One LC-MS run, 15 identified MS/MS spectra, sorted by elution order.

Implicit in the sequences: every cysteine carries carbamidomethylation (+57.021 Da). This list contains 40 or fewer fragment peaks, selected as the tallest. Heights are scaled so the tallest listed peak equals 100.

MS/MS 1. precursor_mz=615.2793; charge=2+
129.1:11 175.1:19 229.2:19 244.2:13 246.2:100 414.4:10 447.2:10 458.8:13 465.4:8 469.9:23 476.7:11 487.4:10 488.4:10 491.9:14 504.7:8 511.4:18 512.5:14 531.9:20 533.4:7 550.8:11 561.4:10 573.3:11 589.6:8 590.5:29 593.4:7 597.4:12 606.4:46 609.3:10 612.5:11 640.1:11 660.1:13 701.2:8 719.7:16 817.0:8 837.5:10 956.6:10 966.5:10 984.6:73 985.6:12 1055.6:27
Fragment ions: 246.2 -> y2 | 984.6 -> b10 | 606.4 -> parent-18(2+) | 590.5 -> y6 | 1055.6 -> b11 | 229.2 -> y2-17 | 175.1 -> y1 | 511.4 -> b5 | 719.7 -> y7 | 985.6 -> b10 iso1 | 837.5 -> b9-18 | 966.5 -> b10-18 | 533.4 -> y5
Shortlist:
#1 [Gln->pyro-Glu]-QGARDEGASEAR (strong)
Organism: Methylorubrum extorquens

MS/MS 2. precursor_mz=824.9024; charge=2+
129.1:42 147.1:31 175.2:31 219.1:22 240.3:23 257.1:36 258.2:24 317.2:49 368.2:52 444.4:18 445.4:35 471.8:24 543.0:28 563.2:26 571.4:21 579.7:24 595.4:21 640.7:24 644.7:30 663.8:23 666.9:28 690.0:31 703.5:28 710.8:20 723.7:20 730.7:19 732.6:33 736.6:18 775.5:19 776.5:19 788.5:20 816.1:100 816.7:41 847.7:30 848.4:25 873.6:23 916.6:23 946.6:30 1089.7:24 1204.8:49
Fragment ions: 816.1 -> parent-18(2+) | 317.2 -> b3 | 1204.8 -> y11 | 445.4 -> b4 | 732.6 -> y13(2+) | 175.2 -> y1 | 847.7 -> b8 | 946.6 -> b9 | 666.9 -> y12(2+) | 703.5 -> y6 | 1089.7 -> y10 | 873.6 -> y8 | 595.4 -> b11(2+) | 723.7 -> y13-18(2+) | 776.5 -> b7
Shortlist:
#1 GKMKDSEAVENAVDR (very strong)

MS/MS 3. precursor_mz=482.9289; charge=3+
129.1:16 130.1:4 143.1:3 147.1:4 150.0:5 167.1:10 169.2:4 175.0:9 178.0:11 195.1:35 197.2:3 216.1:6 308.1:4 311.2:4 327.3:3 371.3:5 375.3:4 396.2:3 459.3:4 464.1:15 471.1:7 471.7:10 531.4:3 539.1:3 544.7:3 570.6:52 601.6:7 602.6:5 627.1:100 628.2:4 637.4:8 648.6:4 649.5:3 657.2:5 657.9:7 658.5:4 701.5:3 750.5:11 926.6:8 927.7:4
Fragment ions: 627.1 -> y12(2+) | 570.6 -> y11(2+) | 195.1 -> b2 | 464.1 -> y9(2+) or y13(3+) | 167.1 -> a2 | 175.0 -> y1 | 926.6 -> y9 | 371.3 -> y3 | 308.1 -> b3 | 927.7 -> y9 iso1 | 531.4 -> y4 | 701.5 -> y6
Shortlist:
#1 GHIGRPGAGLCPVR (very strong)

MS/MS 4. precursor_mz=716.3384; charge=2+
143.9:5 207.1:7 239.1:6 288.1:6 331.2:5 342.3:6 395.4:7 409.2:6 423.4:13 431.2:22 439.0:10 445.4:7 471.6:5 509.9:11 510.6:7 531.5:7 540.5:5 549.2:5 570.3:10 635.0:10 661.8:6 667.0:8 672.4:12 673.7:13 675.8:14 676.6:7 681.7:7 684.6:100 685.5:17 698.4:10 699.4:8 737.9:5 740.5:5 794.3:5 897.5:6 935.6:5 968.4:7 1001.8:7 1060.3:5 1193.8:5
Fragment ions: 698.4 -> y6 | 207.1 -> a2 | 968.4 -> b9 | 897.5 -> b8
Shortlist:
#1 SFDGRGNYAM[Oxidation]GLK (strong)
Organism: Methylorubrum extorquens

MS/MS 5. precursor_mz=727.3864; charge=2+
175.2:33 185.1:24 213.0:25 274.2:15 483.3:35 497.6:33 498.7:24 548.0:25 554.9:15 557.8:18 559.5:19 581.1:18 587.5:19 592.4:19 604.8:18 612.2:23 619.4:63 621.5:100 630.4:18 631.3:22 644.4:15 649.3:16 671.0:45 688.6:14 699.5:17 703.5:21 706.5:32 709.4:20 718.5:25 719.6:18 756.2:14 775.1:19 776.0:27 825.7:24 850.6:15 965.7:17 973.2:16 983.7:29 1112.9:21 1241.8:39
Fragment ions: 621.5 -> y11(2+) | 671.0 -> y12(2+) | 1241.8 -> y11 | 175.2 -> y1 | 983.7 -> y9 | 718.5 -> parent-18(2+) | 825.7 -> y7 | 1112.9 -> y10 | 559.5 -> y5 | 965.7 -> y9-18 | 688.6 -> y6
Shortlist:
#1 IVEEGTHESLLAR (very strong)

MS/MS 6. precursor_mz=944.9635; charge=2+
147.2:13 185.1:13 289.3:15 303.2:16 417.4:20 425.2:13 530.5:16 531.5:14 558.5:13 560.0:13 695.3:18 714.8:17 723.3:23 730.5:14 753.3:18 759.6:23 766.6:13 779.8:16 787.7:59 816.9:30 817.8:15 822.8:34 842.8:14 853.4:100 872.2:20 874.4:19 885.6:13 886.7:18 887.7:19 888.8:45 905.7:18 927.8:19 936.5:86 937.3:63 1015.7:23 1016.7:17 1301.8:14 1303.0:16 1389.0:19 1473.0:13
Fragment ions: 853.4 -> y18(2+) | 787.7 -> y17(2+) | 888.8 -> y19(2+) | 822.8 -> b18(2+) | 759.6 -> b10 | 1015.7 -> y9 | 417.4 -> y4 | 872.2 -> b19(2+) | 874.4 -> b11 | 886.7 -> y8 | 695.3 -> y14(2+) | 1016.7 -> y9 iso1 | 530.5 -> y5 | 303.2 -> y3 | 730.5 -> y15(2+) | 1301.8 -> y13 | 147.2 -> y1
Shortlist:
#1 IAMGGASGGGDEAREINGVK (very strong)
Organism: Methylorubrum extorquens

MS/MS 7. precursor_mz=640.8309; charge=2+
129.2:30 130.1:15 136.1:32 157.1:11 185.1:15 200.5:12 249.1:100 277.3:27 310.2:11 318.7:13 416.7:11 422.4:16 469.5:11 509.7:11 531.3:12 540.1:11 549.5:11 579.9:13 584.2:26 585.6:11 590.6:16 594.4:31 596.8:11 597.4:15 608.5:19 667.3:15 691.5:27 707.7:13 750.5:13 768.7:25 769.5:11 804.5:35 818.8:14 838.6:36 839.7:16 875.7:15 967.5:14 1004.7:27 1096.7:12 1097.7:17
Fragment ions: 249.1 -> a2 | 804.5 -> y7 | 691.5 -> y6 | 1004.7 -> y9 | 277.3 -> b2 | 875.7 -> y8
Shortlist:
#1 YIEAISNTVDR (strong)

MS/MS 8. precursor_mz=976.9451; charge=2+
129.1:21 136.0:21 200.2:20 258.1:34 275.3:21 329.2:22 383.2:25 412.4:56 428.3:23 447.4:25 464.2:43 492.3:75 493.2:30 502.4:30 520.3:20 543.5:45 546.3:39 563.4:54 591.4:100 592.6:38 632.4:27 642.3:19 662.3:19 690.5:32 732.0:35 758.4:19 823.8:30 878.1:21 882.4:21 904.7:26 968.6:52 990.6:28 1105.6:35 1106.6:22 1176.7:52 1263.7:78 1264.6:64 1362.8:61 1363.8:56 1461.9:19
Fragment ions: 591.4 -> b6 | 1263.7 -> y11 | 492.3 -> b5 | 1264.6 -> y11 iso1 | 1362.8 -> y12 | 1363.8 -> y12 iso1 | 412.4 -> y3 | 563.4 -> a6 | 1176.7 -> y10 | 543.5 -> y4 | 592.6 -> b6 iso1 | 1105.6 -> y9 | 690.5 -> b7 | 493.2 -> b5 iso1 | 990.6 -> y8 | 632.4 -> y11(2+) | 1106.6 -> y9 iso1 | 329.2 -> b4 | 129.1 -> b2 | 275.3 -> y2 | 200.2 -> b3 | 1461.9 -> y13
Shortlist:
#1 AGAEYVVSADSSCLMHQK (very strong)

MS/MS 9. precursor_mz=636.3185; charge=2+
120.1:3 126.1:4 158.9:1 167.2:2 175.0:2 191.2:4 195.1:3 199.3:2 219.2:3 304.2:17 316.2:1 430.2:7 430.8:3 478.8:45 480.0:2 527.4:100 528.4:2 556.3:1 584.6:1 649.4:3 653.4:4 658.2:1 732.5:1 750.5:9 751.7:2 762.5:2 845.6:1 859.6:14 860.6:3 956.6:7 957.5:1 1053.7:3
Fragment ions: 527.4 -> y9(2+) | 478.8 -> y8(2+) | 304.2 -> y2 | 859.6 -> y7 | 430.2 -> y7(2+) | 956.6 -> y8 | 191.2 -> a2 | 219.2 -> b2 | 1053.7 -> y9 | 649.4 -> y5 | 860.6 -> y7 iso1 | 957.5 -> y8 iso1
Shortlist:
#1 FAPPPLTEDER (very strong)
Organism: Methylorubrum extorquens

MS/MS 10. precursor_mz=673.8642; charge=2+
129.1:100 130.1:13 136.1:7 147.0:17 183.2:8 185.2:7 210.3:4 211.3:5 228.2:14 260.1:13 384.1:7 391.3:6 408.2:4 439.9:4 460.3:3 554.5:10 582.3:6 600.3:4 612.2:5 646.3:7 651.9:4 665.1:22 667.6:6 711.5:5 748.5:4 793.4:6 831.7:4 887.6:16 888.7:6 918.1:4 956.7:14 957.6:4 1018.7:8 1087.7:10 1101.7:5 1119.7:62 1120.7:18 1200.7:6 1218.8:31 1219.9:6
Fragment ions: 129.1 -> y1-18 | 1119.7 -> y9 | 1218.8 -> y10 | 665.1 -> parent-18(2+) | 1120.7 -> y9 iso1 | 147.0 -> y1 | 887.6 -> y7 | 956.7 -> b8 | 228.2 -> b2 | 260.1 -> y2 | 554.5 -> y4 | 1087.7 -> b9 | 1018.7 -> y8 | 136.1 -> imm Y | 667.6 -> y5 | 793.4 -> b7 | 888.7 -> y7 iso1 | 391.3 -> y3 | 1219.9 -> y10 iso1 | 211.3 -> b2-17 | 1101.7 -> y9-18 | 210.3 -> b2-18 | 957.6 -> b8 iso1 | 460.3 -> b4
Shortlist:
#1 KVTMGYIYMLK (very strong)
Organism: Methylorubrum extorquens

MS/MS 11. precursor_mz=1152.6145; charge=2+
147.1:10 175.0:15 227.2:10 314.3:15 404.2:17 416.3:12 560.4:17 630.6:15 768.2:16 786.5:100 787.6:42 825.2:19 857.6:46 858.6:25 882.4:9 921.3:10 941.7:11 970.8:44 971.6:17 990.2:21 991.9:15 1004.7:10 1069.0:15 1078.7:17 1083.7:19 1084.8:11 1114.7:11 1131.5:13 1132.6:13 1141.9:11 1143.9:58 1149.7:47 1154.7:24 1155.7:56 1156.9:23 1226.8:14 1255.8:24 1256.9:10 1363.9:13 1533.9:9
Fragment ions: 1143.9 -> parent-18(2+) | 1155.7 -> y11 | 1149.7 -> b11 | 1156.9 -> y11 iso1 | 990.2 -> y19(2+) | 825.2 -> y16(2+) | 1078.7 -> b10 | 175.0 -> y1 | 1226.8 -> y12 | 1132.6 -> b11-17 | 1363.9 -> y13 | 416.3 -> y4 | 941.7 -> b9 | 227.2 -> b2 | 1533.9 -> y15
Shortlist:
#1 ILVTNDDGIHAPGLETLEGIAR (strong)
Organism: Methylorubrum extorquens

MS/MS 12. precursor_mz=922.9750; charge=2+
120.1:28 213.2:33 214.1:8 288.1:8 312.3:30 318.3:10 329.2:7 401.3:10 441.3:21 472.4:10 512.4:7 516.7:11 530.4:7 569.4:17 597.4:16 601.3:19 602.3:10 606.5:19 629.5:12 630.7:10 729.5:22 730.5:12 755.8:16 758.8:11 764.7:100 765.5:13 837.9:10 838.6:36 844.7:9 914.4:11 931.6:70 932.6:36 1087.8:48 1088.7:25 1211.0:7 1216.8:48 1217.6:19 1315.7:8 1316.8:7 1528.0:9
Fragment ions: 764.7 -> y15(2+) | 931.6 -> y9 | 1216.8 -> y12 | 1087.8 -> y11 | 932.6 -> y9 iso1 | 120.1 -> imm F | 1088.7 -> y11 iso1 | 729.5 -> y7 | 1217.6 -> y12 iso1 | 601.3 -> y5 or a6 | 629.5 -> b6 | 318.3 -> b3 | 472.4 -> y4 | 401.3 -> y3 | 837.9 -> y16(2+) | 1528.0 -> y15 | 844.7 -> y8 | 1315.7 -> y13 | 288.1 -> y2 | 1316.8 -> y13 iso1 | 530.4 -> b5 | 512.4 -> b5-18
Shortlist:
#1 LGFPDVEGVSDGAEALIR (very strong)
Organism: Methylorubrum extorquens

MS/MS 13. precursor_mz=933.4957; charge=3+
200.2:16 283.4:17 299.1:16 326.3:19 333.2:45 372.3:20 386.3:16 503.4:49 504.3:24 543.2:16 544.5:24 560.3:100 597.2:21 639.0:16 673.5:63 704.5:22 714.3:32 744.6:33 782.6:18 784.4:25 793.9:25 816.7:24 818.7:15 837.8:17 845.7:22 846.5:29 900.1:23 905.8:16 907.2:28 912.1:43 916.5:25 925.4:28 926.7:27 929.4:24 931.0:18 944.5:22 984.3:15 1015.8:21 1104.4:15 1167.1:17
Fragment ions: 560.3 -> y6 | 673.5 -> y7 | 503.4 -> y5 | 333.2 -> y3 | 744.6 -> y8 | 714.3 -> b14(2+) | 816.7 -> b8 | 544.5 -> b5 | 900.1 -> y19(2+) | 845.7 -> y9 | 944.5 -> y10 | 1015.8 -> y11
Shortlist:
#1 ATEEISGQIAQIQGATGQAVTAIGGITGR (strong)
Organism: Methylorubrum extorquens

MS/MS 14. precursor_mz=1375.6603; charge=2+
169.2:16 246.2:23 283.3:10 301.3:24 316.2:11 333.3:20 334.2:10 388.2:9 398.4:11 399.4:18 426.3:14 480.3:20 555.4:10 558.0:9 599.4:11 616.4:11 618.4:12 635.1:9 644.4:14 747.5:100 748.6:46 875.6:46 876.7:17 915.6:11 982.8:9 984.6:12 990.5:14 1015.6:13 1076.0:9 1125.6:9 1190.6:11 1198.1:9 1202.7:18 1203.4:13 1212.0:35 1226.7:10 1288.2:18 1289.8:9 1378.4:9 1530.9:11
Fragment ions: 747.5 -> y7 | 748.6 -> y7 iso1 | 875.6 -> y9 | 1212.0 -> y24(2+) | 301.3 -> a4 | 246.2 -> y2 | 480.3 -> y4 | 333.3 -> y3 | 1202.7 -> b13 | 876.7 -> y9 iso1 | 644.4 -> b7 | 990.5 -> y10 | 426.3 -> b5 | 1530.9 -> y15-18 | 316.2 -> y3-17 | 398.4 -> a5 | 616.4 -> a7 | 1289.8 -> y13
Shortlist:
#1 ASGLPAFADDSGLCVDALDGAPGLFSAR (strong)

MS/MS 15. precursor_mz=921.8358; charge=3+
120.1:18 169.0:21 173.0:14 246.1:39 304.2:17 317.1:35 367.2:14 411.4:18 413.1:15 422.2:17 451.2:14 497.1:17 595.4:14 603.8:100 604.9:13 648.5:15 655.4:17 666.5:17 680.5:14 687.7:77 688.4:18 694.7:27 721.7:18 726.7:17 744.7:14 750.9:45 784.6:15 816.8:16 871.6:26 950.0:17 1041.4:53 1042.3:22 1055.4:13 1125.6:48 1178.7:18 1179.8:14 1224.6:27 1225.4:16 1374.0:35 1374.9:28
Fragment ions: 603.8 -> y11(2+) | 687.7 -> y13(2+) | 1041.4 -> y20(2+) | 1125.6 -> y22(2+) | 750.9 -> y22(3+) | 246.1 -> b2 | 1374.0 -> y13 | 317.1 -> b3 | 1374.9 -> y13 iso1 | 694.7 -> y20(3+) | 1224.6 -> y24(2+) | 1178.7 -> b12 | 726.7 -> y6 | 666.5 -> b7-17 | 655.4 -> y5 | 816.8 -> y24(3+) | 413.1 -> y3 | 1179.8 -> b12 iso1 | 1055.4 -> b22(2+)
Shortlist:
#1 MNAPTPAPSPVDVIPAPVGLLAELTHR (strong)
Organism: Methylorubrum extorquens

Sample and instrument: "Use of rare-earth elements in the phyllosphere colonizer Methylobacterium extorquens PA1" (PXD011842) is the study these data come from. Source species: Methylorubrum extorquens PA1. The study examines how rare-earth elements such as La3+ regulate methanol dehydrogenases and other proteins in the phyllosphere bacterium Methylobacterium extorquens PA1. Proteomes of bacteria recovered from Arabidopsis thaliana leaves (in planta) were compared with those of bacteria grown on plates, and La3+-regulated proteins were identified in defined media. Experimental condition: strain: PA1; material: bacterial cells. Cleaved with trypsin. Recorded with HCD fragmentation (instrument: Orbitrap Fusion). Fragment m/z values are accurate only to about 0.5.